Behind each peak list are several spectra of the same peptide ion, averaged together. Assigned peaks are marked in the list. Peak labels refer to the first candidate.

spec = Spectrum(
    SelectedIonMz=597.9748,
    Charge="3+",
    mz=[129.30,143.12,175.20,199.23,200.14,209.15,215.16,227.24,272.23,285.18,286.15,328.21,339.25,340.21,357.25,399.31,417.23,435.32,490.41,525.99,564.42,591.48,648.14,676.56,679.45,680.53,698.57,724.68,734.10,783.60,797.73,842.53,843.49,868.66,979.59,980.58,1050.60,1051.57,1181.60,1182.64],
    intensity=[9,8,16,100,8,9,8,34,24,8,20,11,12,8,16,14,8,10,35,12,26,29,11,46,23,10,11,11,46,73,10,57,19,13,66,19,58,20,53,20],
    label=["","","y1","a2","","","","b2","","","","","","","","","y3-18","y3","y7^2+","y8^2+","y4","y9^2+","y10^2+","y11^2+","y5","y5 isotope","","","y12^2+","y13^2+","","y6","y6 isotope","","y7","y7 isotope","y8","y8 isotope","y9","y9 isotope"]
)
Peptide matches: {"LIVDGIMAHYDEIFR": "very strong"}
Mods: none
Molecular formula: C82H126N20O23S
Theoretical neutral mass: 1790.9025 Da
Explained intensity: 80%
Bond coverage: 12 of 14
Order taken from the database: I13-F14

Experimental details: The analysed material came from Zea mays. Acquired with HCD fragmentation. Expect fragment mass errors of up to 0.5 m/z.